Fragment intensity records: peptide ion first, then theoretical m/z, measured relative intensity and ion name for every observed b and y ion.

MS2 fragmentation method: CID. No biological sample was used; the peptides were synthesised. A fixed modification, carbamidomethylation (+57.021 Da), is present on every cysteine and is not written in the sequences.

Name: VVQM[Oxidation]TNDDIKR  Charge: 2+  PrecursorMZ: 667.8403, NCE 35
303.214 12 y2; 327.203 23 b3; 416.298 44 y3; 431.225 2 y7^2; 474.238 12 b4; 504.743 23 y8^2; 531.325 56 y4; 568.772 100 y9^2
575.286 12 b5; 580.784 5 b10^2; 618.306 72 y10^2; 646.352 28 y5; 689.329 7 b6; 760.395 47 y6; 804.356 21 b7; 861.442 67 y7
919.383 16 b8; 1008.478 72 y8; 1032.467 12 b9; 1136.536 26 y9; 1160.562 2 b10

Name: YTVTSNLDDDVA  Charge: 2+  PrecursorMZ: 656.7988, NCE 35
364.187 9 b3; 419.177 3 y4; 465.234 16 b4; 534.204 25 y5; 552.266 6 b5; 647.288 81 y6; 666.309 3 b6; 761.331 19 y7
779.393 16 b7; 848.363 12 y8; 894.420 6 b8; 949.411 16 y9; 1009.447 9 b9; 1124.474 100 b10

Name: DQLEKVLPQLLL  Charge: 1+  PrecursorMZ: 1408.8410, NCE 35
486.329 10 y4; 583.381 17 y5; 614.314 6 b5; 696.465 16 y6; 713.383 39 b6; 795.534 1 y7; 826.467 100 b7; 923.520 14 b8
1051.578 12 b9; 1052.671 9 y9; 1164.662 47 b10; 1165.755 9 y10; 1277.746 82 b11; 1293.814 21 y11

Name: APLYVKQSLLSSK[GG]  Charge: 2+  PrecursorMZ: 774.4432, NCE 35
261.156 29 y1; 282.181 5 b3; 348.188 38 y2; 374.714 1 y6^2; 400.737 1 b7^2; 435.220 59 y3; 445.245 16 b4; 502.790 1 y8^2
544.313 21 b5; 548.304 32 y4; 557.337 1 b10^2; 600.853 1 b11^2; 633.856 14 y10^2; 644.369 2 b12^2; 661.388 15 y5; 672.408 12 b6
690.398 13 y11^2; 738.925 17 y12^2; 748.420 16 y6; 800.466 10 b7; 876.479 6 y7; 887.499 16 b8; 1000.583 31 b9; 1004.573 40 y8
1103.642 27 y9; 1113.667 100 b10; 1200.699 42 b11; 1266.705 17 y10; 1287.731 19 b12; 1379.789 6 y11

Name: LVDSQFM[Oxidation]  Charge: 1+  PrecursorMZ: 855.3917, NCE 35
313.122 44 y2; 328.187 9 b3; 415.219 9 b4; 441.180 12 y3; 528.212 24 y4; 543.277 54 b5; 643.239 35 y5; 690.346 100 b6
742.308 3 y6

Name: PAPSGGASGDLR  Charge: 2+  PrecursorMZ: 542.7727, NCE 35
169.097 2 b2; 288.203 23 y2; 458.728 100 y10^2; 460.251 2 y4; 494.246 5 y11^2; 547.283 1 y5; 675.342 2 y7; 732.363 6 y8
797.342 16 b10; 819.396 3 y9; 916.448 21 y10

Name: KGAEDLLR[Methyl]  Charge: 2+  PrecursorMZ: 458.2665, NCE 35
186.124 2 b2; 189.135 11 y1; 257.161 1 b3; 302.219 4 y2; 364.203 2 b7^2; 386.203 3 b4; 415.303 29 y3; 501.230 14 b5
530.330 15 y4; 614.314 2 b6; 659.372 8 y5; 727.398 8 b7; 730.409 15 y6; 787.431 100 y7

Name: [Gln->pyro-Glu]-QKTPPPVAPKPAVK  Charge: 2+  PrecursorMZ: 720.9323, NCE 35
240.134 2 b2; 246.181 1 y2; 341.182 8 b3; 414.271 11 y4; 438.235 5 b4; 450.253 2 b9^2; 453.792 13 y9^2; 502.319 36 y10^2
535.287 3 b5; 542.366 15 y5; 550.845 100 y11^2; 562.827 2 b11^2; 598.345 1 b12^2; 601.369 8 y12^2; 639.419 22 y6; 647.880 6 b13^2
710.456 15 y7; 731.409 6 b7; 802.446 11 b8; 809.524 3 y8; 906.577 29 y9; 1003.630 26 y10; 1027.594 6 b10; 1100.683 13 y11
1195.683 2 b12; 1201.730 2 y12; 1294.752 5 b13

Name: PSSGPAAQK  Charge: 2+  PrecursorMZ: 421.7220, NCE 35
147.113 6 y1; 185.092 27 b2; 257.653 6 y5^2; 272.124 4 b3; 275.171 5 y2; 329.146 5 b4; 329.680 2 y7^2; 346.208 6 y3
373.196 2 y8^2; 497.235 5 b6; 514.298 22 y5; 568.273 6 b7; 571.320 24 y6; 658.352 100 y7; 696.331 8 b8; 745.384 55 y8

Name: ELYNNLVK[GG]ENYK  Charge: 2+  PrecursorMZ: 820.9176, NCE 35
243.134 1 b2; 310.176 8 y2; 406.197 2 b3; 424.219 18 y3; 504.280 2 y7^2; 520.240 4 b4; 544.790 5 b8^2; 553.262 45 y4
561.301 3 y8^2; 609.312 4 b9^2; 618.323 12 y9^2; 634.283 5 b5; 666.333 4 b10^2; 699.854 68 y10^2; 747.367 17 b6; 756.396 14 y11^2
795.400 100 y5; 846.436 14 b7; 894.468 55 y6; 1007.552 18 y7; 1088.573 16 b8; 1121.595 18 y8; 1217.616 6 b9; 1235.638 17 y9
1331.659 4 b10; 1398.701 7 y10; 1494.722 6 b11

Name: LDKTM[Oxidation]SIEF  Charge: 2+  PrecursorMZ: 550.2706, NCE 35
166.086 33 y1; 229.118 13 b2; 295.129 32 y2; 357.213 15 b3; 403.210 56 b7^2; 408.213 9 y3; 436.215 41 y7^2; 458.261 41 b4
467.731 98 b8^2; 493.729 6 y8^2; 495.245 13 y4; 605.296 24 b5; 642.280 9 y5; 692.328 11 b6; 743.328 11 y6; 805.412 100 b7
871.423 30 y7; 934.455 95 b8; 986.450 6 y8

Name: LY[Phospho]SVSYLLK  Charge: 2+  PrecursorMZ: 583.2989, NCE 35
260.197 9 y2; 357.121 44 b2; 373.281 8 y3; 444.153 13 b3; 536.344 13 y4; 543.221 9 b4; 623.376 40 y5; 630.253 1 b5
722.445 15 y6; 793.317 4 b6; 809.477 100 y7; 906.401 7 b7; 1019.485 5 b8; 1052.506 23 y8

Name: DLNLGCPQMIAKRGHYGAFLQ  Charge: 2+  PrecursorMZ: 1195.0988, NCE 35
456.245 2 b4; 513.267 4 b5; 588.817 1 y10^2; 671.336 1 b12^2; 673.297 3 b6; 680.878 2 y12^2; 698.351 5 y6; 746.398 3 y13^2
770.350 2 b7; 810.427 1 y14^2; 835.410 4 y7; 846.427 4 b15^2; 858.954 25 y15^2; 892.431 7 y8; 898.409 3 b8; 927.959 13 b16^2
938.969 11 y16^2; 956.469 6 b17^2; 967.480 18 y17^2; 991.988 22 b18^2; 1024.022 17 y18^2; 1029.449 5 b9; 1048.532 32 y9; 1065.522 35 b19^2
1081.043 16 y19^2; 1122.064 100 b20^2; 1137.585 64 y20^2; 1142.533 9 b10; 1176.627 19 y10